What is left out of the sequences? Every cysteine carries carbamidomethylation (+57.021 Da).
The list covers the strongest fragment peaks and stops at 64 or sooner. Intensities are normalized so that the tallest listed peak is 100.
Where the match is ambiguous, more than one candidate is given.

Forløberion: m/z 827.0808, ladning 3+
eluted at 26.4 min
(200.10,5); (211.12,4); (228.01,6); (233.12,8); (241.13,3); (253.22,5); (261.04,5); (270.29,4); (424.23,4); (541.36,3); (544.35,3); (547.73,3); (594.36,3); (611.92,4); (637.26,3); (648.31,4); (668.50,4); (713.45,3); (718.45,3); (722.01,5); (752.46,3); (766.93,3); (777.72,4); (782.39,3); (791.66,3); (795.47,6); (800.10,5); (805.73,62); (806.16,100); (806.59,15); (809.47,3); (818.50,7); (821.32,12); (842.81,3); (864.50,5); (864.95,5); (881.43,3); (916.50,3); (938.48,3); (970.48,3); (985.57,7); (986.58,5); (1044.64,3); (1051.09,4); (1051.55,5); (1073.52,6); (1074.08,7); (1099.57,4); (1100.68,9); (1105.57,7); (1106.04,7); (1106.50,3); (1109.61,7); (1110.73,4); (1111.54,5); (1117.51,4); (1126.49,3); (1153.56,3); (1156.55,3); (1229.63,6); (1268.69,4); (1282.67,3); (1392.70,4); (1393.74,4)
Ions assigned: 752.46 y6; 881.43 y7; 1156.55 y9; 1105.57 y18++; 270.29 b2; 611.92 b10++; 800.10 b13++; 1051.09 b17++; 253.22 b2-NH3
Putative IDs:
1) IRPVRPTCIETFQEFPEM(ox)GR (fairly high)
PTMs: oxidation on M18; Formula: C108H171N31O32S2; Calculated monoisotopic mass: 2478.2148 Da; Mass error: +2.3 ppm; Matched intensity: 8%; Bonds covered: 6 of 19; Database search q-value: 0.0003; From protein: Elongation factor 1-alpha (tuf, A9A3J8); Residues: 389-408; Precursor neutral mass: 2478.221 Da; Order taken from the database: I1-R2, P3-E10, F12-Q13, F15-E17, M18-R20

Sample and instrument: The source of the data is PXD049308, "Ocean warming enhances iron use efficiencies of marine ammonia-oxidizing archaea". Sample species: Nitrosopumilus maritimus SCM1. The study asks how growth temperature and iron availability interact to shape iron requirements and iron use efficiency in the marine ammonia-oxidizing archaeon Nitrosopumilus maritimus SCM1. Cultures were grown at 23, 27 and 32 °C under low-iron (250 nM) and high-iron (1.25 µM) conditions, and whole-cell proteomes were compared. The sample: strain: SCM1; material: whole cells; medium: trace metal clean medium with 1 mM ammonia. For digestion, trypsin was used. MS/MS acquired on Orbitrap Fusion. Fragment tolerance: 0.5 m/z.